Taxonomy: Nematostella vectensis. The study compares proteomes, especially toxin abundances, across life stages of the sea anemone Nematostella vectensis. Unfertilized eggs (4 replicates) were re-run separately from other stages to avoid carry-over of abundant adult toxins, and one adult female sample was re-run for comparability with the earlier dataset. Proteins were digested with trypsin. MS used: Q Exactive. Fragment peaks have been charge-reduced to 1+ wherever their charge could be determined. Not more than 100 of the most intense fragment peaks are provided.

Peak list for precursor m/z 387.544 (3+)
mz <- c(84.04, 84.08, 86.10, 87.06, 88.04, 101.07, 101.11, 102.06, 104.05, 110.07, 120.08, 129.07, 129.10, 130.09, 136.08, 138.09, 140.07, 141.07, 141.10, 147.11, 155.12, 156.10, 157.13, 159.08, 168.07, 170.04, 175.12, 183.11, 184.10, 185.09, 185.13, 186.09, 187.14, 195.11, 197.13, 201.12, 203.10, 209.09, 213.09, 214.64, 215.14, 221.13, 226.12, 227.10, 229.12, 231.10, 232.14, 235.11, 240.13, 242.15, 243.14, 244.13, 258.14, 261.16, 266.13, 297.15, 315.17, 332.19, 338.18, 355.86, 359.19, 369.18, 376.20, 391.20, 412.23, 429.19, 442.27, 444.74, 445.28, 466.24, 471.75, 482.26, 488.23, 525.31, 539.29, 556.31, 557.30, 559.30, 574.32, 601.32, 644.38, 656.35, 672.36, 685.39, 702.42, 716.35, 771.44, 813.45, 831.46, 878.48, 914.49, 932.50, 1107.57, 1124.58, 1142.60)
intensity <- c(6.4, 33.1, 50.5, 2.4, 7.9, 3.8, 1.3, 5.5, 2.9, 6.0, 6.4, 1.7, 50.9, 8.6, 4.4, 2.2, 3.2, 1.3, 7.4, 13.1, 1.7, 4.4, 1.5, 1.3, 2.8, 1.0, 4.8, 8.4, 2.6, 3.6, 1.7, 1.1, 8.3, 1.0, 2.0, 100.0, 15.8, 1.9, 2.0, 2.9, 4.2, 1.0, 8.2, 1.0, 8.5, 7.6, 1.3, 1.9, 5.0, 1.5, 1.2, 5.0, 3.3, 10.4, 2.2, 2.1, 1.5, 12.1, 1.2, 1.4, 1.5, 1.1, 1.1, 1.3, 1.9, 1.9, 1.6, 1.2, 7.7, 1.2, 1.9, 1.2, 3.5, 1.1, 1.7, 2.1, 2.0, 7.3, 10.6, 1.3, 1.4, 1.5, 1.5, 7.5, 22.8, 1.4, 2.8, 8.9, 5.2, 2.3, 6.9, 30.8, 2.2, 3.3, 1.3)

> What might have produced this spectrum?
DLTEKELANK [very strong]

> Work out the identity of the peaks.
201.12: a2, 129.10: y1-H2O, 86.10: L/I immonium, 84.08: K-NH3 immonium, 932.50: y8, 702.42: y6, 203.10: internal TE-CO, 147.11: y1, 332.19: y3, 574.32: y5, 261.16: y2, 813.45: y7-H2O, 130.09: y1-NH3, 229.12: b2, 187.14: internal LT-CO, 88.04: a1, 445.28: y4, 231.10: internal TE, 685.39: y6-NH3, 914.49: y8-H2O, 84.04: E-H2O immonium, 102.06: E immonium, 831.46: y7, 240.13: internal EK-H2O, 244.13: y2-NH3, 215.14: internal LT, 488.23: internal TEKE, 258.14: internal EK, 87.06: N immonium, 556.31: y5-H2O, 213.09: internal TE-H2O, 557.30: y5-NH3, 197.13: internal LT-H2O, 185.13: internal LA, 442.27: internal KELA, 157.13: internal LA-CO, 315.17: y3-NH3, 359.19: internal TEK, 716.35: b6, 101.11: K immonium, 243.14: y2-H2O, 186.09: internal AN

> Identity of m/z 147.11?
m/z 147.11 is due to y1, that is, the last residue (K), charge 1+.

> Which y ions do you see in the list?
y1, y2, y3, y4, y5, y6, y7 and y8.

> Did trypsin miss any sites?
It contains 1, located after K5.